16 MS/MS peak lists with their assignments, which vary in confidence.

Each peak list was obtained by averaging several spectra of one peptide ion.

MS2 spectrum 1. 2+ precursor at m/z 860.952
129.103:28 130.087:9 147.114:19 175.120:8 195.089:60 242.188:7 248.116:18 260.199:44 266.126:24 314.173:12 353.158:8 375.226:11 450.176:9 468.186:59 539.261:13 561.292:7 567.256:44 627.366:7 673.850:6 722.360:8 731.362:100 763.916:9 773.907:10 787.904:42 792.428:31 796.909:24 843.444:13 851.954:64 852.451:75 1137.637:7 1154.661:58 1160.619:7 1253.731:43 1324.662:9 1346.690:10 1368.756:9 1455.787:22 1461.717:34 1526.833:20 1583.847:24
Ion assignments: y_1 +K at 147.11, y_2 +L at 260.20, y_3 +D at 375.23, y_5 +GE at 561.29, y_10 at 1154.66, y_11 +V at 1253.73, y_11++ at 627.37, y_12 +D at 1368.76, y_13 +S at 1455.79, y_14 +A at 1526.83, y_14++ at 763.92, y_15 +G at 1583.85, y_15++ at 792.43, b_2 +HG at 195.09, b_3 +A at 266.13, b_4 +S at 353.16, b_5 +D at 468.19, b_6 +V at 567.26, b_11 at 1160.62, b_13 +GE at 1346.69, b_13++ at 673.85, b_14 +D at 1461.72, b_14++ at 731.36, b_15++ +L at 787.90, y_1-H2O at 129.10, y_1-NH3 at 130.09, y_2-H2O at 242.19, y_10-NH3 at 1137.64, b_3-H2O at 248.12, b_5-H2O at 450.18, b_14-H2O++ at 722.36, a_6 at 539.26, prec-H2O++ at 851.95, prec-NH3++ at 852.45
Proposed peptide: HGASDVPLRLNGEDLK
Conf.: firm, 99%
Could also be: none close
PTMs: none

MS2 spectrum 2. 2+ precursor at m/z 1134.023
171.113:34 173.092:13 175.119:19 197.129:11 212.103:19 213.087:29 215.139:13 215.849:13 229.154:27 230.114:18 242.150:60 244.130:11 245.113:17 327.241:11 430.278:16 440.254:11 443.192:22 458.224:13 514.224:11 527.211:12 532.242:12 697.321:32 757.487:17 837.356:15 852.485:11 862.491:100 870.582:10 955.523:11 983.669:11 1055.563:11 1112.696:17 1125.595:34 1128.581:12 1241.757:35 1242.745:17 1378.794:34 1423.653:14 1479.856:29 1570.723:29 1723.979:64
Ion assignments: y_6 at 697.32, b_2 +GL at 171.11, b_3 +A at 242.15, b_13 at 1423.65, b_14 +F at 1570.72
Proposed peptide: GLAIDTYTDSKEEFPDFTAF
Conf.: tentative, 60%
Could also be: none close

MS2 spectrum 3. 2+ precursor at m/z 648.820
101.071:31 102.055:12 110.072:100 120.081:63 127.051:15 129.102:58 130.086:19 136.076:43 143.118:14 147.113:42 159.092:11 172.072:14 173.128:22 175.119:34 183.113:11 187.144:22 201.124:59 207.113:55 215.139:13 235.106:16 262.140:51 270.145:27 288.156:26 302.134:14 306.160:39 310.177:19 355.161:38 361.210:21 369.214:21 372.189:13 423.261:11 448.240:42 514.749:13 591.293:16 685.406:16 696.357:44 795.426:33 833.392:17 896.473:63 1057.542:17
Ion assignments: y_1 +K at 147.11, y_2 +Y at 310.18, y_3 +L at 423.26, y_6 +SAD at 696.36, y_7 +V at 795.43, y_8 +T at 896.47, y_1-H2O at 129.10, y_1-NH3 at 130.09, int(TVS-H2O) at 270.15, int(TVS) at 288.16, imm. Y at 136.08
Proposed peptide: GN(deam)N(deam)LTVSADLYK
Conf.: firm, 99%
Could also be: none close
PTMs: deamidation on N2 and deamidation on N3
Source protein: Protein YdgH (ydgH, P76177)

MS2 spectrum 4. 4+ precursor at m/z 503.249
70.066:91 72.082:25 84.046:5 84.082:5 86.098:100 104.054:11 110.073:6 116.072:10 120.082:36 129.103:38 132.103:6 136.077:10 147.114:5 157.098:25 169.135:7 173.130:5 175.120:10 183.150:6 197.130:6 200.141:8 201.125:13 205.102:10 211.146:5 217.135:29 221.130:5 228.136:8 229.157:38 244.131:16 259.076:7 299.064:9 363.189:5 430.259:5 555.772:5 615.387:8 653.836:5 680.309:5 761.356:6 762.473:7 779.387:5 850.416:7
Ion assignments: y_1 +R at 175.12, y_9++ at 555.77, y_11++ +PV at 653.84, b_2 +GV at 157.10, a_2 at 129.10, a_3 at 244.13, int(PV-CO) at 169.14, int(PV) at 197.13, imm. P at 70.07, imm. V at 72.08, imm. E-H2O at 84.05, imm. L/I at 86.10, imm. M at 104.05, imm. F at 120.08
Proposed peptide: GVDLGDFPVMTFAEAERR
Conf.: tentative, 60%
Could also be: none close

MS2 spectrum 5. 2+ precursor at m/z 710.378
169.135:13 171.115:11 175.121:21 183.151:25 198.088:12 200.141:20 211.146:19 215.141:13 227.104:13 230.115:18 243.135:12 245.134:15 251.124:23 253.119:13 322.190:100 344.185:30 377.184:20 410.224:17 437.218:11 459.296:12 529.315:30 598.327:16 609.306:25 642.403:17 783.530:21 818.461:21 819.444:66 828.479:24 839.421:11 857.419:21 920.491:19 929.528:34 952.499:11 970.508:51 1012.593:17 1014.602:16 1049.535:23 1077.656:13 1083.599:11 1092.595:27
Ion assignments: y_1 +R at 175.12, y_2 +F at 322.19, y_3 +N(deam) at 437.22, y_5 +TA at 609.31, y_7 +PI at 819.44, y_7++ at 410.22, y_8 +T at 920.49, y_9 +E at 1049.54, int(IET) at 344.19
Proposed peptide: GSIIETPITAN(deam)FR
Conf.: firm, 99%
Could also be: none close
PTMs: deamidation on N11
Source protein: DNA-directed RNA polymerase subunit beta' (rpoC, P0A8T7)

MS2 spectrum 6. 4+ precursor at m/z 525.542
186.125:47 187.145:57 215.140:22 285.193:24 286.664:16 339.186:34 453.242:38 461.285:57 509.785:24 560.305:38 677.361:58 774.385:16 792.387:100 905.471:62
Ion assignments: y_4 at 461.29, y_6 +SE at 677.36, y_6++ at 339.19, y_7 +D at 792.39, y_8 +I at 905.47, y_8++ at 453.24, y_9++ +I at 509.79, y_10++ +T at 560.31, b_2 +GK at 186.13, b_3 +V at 285.19, y_5-H2O++ at 286.66, y_7-H2O at 774.39, int(TI-CO) at 187.15, int(TI) at 215.14
Proposed peptide: GKVKPN(deam)QQVTIIDSEGKTR
Conf.: good, 90%
Could also be: none close
PTMs: deamidation on N6
Source protein: Large ribosomal subunit assembly factor BipA (bipA, P0DTT0)

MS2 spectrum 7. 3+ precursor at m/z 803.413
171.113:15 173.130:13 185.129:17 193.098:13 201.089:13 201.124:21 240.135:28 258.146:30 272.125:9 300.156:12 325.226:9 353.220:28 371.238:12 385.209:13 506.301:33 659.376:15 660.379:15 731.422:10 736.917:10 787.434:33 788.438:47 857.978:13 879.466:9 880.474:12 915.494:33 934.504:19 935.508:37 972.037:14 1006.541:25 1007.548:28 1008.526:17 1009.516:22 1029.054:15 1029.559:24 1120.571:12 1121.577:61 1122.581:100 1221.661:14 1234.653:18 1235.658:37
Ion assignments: y_13++ at 736.92, y_15++ +EL at 857.98, y_16++ +D at 915.49, y_17++ +I at 972.04, y_18++ +N at 1029.05, a_2 at 193.10, y_18++ isotope at 1029.56
Proposed peptide: GYMNIDELANLLDVSTQTVRR
Conf.: good, 90%
Could also be: none close
PTMs: none
Source protein: HTH-type transcriptional repressor CsqR (csqR, P32144)

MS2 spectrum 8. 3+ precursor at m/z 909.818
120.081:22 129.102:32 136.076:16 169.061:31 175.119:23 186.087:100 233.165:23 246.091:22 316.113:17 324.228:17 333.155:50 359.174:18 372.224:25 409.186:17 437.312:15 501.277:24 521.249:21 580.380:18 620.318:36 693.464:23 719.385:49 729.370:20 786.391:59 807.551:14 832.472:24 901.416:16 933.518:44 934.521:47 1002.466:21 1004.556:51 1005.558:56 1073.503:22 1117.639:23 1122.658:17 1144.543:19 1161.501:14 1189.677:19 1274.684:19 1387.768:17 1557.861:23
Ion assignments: y_4 at 372.22, y_12 at 1274.68, y_13 +L at 1387.77, y_15 +GL at 1557.86, b_2 +GQ at 186.09, b_3 +F at 333.16, y_1-H2O at 129.10, b_2-NH3 at 169.06, imm. F at 120.08, imm. Y at 136.08
Proposed peptide: GQFIEGYYIVGLLAEAFLEKNPGAK
Conf.: good, 90%
Could also be: none close
PTMs: none
Source protein: Phosphomannomutase (manB, P24175)

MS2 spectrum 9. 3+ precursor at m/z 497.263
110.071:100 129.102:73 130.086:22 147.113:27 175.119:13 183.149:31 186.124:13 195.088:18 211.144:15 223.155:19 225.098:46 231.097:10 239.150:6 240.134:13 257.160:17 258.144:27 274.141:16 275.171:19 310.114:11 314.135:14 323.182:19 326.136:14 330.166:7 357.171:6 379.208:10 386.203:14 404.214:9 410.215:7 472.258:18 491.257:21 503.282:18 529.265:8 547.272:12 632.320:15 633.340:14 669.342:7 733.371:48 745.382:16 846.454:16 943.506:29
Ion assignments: y_1 +K at 147.11, y_2 +Q at 275.17, y_3 +E at 404.21, y_4 +V at 503.28, y_5 +E at 632.32, y_6 +T at 733.37, y_7 +L at 846.45, y_8 +P at 943.51, y_8++ at 472.26, y_11++ +HGK at 633.34, b_2 +HS at 225.10, b_5 +HGK at 547.27, b_5++ at 274.14, b_7++ +PL at 379.21, y_1-H2O at 129.10, y_1-NH3 at 130.09, y_2-H2O at 257.16, y_2-NH3 at 258.14, y_3-H2O at 386.20, b_5-H2O at 529.27, prec-H2O+++ at 491.26, prec++ at 745.38, int(PL-CO) at 183.15, int(GK) at 186.12, int(HG) at 195.09, int(PL) at 211.14, int(TE) at 231.10, int(HGK) at 323.18, int(TEV) at 330.17, int(VEQ) at 357.17, int(SHGK) at 410.22, int(PLTEVE) at 669.34, imm. H at 110.07
Proposed peptide: HSHGKPLTEVEQK
Conf.: firm, 99%
Could also be: none close
PTMs: none
Source protein: Metal-binding protein ZinT (zinT, P76344)

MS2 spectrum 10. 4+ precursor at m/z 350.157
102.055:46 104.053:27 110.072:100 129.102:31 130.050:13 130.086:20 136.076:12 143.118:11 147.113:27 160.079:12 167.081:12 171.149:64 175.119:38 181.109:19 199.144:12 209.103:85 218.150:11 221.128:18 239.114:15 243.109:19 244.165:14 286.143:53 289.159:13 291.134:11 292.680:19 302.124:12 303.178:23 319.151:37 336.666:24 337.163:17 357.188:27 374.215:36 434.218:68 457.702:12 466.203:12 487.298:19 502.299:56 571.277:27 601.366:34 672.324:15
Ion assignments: y_1 +R at 175.12, y_2 +Q at 303.18, y_3 +M at 434.22, y_4 +H at 571.28, y_4++ at 286.14, y_5 +T at 672.32, y_5++ at 336.67, b_2 +HA at 209.10, b_3 +Q at 337.16, b_4 +E at 466.20, y_7-H2O++ at 457.70, b_3-H2O at 319.15, b_3-H2O++ at 160.08, a_2 at 181.11, int(TH) at 239.11, imm. E at 102.06, imm. M at 104.05, imm. H at 110.07
Proposed peptide: HAQEEMTHMQR
Conf.: firm, 99%
Could also be: none close
PTMs: none
Source protein: Bacterial non-heme ferritin (ftnA, P0A998)

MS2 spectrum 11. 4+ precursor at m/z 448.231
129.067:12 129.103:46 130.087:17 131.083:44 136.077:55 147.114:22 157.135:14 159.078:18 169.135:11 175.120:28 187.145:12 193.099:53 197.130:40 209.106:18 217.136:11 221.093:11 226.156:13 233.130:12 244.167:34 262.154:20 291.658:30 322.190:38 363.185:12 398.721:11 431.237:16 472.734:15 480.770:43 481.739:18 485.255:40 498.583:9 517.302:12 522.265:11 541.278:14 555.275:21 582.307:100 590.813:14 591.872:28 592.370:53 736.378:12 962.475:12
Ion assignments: y_1 +R at 175.12, y_2 +F at 322.19, y_3 +Y at 485.26, y_4 +P at 582.31, y_4++ at 291.66, b_2 +GY at 221.09, b_8 at 962.48, b_8++ at 481.74, b_9++ +F at 555.28, b_8-H2O++ at 472.73, a_2 at 193.10, int(VP-CO) at 169.14, int(VP) at 197.13, imm. Y at 136.08
Proposed peptide: GYVRENKDFVPYFR
Conf.: firm, 99%
Could also be: none close
PTMs: none
Source protein: Phosphoenolpyruvate carboxylase (ppc, P00864)

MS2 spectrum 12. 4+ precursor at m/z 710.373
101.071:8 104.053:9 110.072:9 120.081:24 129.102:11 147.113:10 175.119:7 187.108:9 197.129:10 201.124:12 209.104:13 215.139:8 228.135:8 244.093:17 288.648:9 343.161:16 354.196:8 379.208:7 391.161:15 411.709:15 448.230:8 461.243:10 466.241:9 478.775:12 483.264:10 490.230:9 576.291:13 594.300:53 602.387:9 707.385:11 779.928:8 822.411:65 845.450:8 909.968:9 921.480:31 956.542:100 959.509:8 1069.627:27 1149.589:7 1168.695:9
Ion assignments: y_1 +K at 147.11, y_5 at 602.39, y_9 at 956.54, y_9++ at 478.78, y_10 +I at 1069.63, y_11 +V at 1168.70, y_14++ +FDQ at 779.93, y_15++ +M at 845.45, y_16++ +E at 909.97, y_17++ +V at 959.51, b_2 +HA at 209.10, b_4 +LG at 379.21, b_5 +S at 466.24, b_6 +Q at 594.30, b_7 +I at 707.39, b_7++ at 354.20, b_8 +D at 822.41, b_8++ at 411.71, b_9 +V at 921.48, b_9++ at 461.24, b_11 +VE at 1149.59, y_1-H2O at 129.10, b_5-H2O at 448.23, b_6-H2O at 576.29, b_6-H2O++ at 288.65, int(QV) at 228.14, int(DQ) at 244.09, int(DQV) at 343.16, int(FDQ) at 391.16, int(PAADK) at 483.26, int(FDQV) at 490.23, imm. Q at 101.07, imm. M at 104.05, imm. H at 110.07, imm. F at 120.08
Proposed peptide: HALGSQIDVVEMFDQVIPAADKDIVK
Conf.: firm, 99%
Could also be: none close
PTMs: none
Source protein: Dihydrolipoyl dehydrogenase (lpdA, P0A9P0)

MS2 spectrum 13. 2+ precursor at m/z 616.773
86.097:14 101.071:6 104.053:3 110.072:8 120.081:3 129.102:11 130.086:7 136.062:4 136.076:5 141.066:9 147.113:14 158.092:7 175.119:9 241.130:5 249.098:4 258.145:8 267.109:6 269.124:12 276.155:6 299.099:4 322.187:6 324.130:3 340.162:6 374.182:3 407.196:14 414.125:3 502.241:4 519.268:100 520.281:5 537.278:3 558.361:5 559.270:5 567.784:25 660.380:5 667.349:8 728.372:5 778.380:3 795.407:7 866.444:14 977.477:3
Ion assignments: y_1 +K at 147.11, y_2 +E at 276.16, y_3 +M at 407.20, y_4 +I at 520.28, y_5 +F at 667.35, y_6 +Q at 795.41, y_7 +A at 866.44, y_1-H2O at 129.10, y_1-NH3 at 130.09, y_2-H2O at 258.15, y_6-NH3 at 778.38, y_8-NH3 at 977.48, b_2-H3PO4 at 141.07, b_3-H3PO4 at 269.12, b_4-H3PO4 at 340.16, b_7-H3PO4 at 728.37, prec-H3PO4++ at 567.78, imm. L/I at 86.10, imm. Q at 101.07, imm. M at 104.05, imm. F at 120.08
Proposed peptide: GT(ph)QAQFIMEK
Conf.: firm, 99%
Could also be: none close
PTMs: phosphorylation on T2
Source protein: Adenylate kinase (adk, P69441)

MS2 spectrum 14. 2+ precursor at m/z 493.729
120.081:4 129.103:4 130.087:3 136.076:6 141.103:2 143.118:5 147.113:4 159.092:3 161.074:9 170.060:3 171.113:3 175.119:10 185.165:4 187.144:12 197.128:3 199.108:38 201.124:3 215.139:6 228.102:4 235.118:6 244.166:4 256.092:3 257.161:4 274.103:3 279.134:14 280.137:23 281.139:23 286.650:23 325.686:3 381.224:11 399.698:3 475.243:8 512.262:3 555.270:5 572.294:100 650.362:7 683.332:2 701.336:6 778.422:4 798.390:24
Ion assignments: y_1 +R at 175.12, y_4 +GWG at 475.24, y_5 +P at 572.29, y_5++ at 286.65, y_6 +E at 701.34, y_7 +P at 798.39, y_7++ at 399.70, y_5-NH3 at 555.27, y_6-H2O at 683.33, a_2 at 161.07, imm. W at 159.09
Proposed peptide: GMPEPGWGR
Conf.: firm, 99%
Could also be: none close
PTMs: none
Source protein: Phytase AppA (appA, P07102)

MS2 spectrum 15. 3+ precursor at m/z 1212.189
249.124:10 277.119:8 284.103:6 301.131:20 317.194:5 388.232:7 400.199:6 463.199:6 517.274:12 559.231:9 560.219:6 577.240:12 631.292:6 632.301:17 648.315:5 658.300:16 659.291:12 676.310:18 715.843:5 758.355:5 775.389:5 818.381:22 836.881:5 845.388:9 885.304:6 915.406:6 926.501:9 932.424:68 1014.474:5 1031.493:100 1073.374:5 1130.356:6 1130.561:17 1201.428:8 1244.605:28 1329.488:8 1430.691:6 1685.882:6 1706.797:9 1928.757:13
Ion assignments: y_10 at 885.30, y_12 +GM at 1073.37, y_14 +AG at 1201.43, y_16 +GA at 1329.49, y_22 at 1928.76, b_15 at 1706.80, b_15-NH3++ at 845.39, b_24-NH3++ at 1244.61
Proposed peptide: GLMITTEC(cam)M(ox)VTDLPKNDAADLGAAGGMGGMGGMGGMM
Conf.: speculative, 25%
Could also be: GLM(ox)ITTEC(cam)MVTDLPKNDAADLGAAGGMGGMGGMGGMM (speculative, 20%); GLMITTEC(cam)MVTDLPKNDAADLGAAGGM(ox)GGMGGMGGMM (speculative, 5%)
Too few site-determining ions to place the modification firmly.

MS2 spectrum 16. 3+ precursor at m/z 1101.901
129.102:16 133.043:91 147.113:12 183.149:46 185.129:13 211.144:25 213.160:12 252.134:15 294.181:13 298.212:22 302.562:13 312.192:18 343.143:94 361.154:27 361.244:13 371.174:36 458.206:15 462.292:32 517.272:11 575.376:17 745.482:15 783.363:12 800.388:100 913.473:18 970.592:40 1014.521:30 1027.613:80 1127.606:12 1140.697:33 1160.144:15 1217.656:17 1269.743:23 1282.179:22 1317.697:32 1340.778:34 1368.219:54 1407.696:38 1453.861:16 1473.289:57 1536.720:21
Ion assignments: y_1 +K at 147.11, y_4 +NQQ at 517.27, y_7 +PAD at 800.39, y_8 +L at 913.47, y_9 +T at 1014.52, y_10 +I at 1127.61, y_1-H2O at 129.10, y_7-NH3 at 783.36
Proposed peptide: GQTAYSSVILGNVGN(deam)QLLTMQITLPADNQQK
Conf.: speculative, 30%
Could also be: GQTAYSSVILGN(deam)VGNQLLTMQITLPADNQQK (speculative, 30%)
Too few site-determining ions to place the modification firmly.

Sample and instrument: Material from Escherichia coli was analysed. Acquired with HCD fragmentation.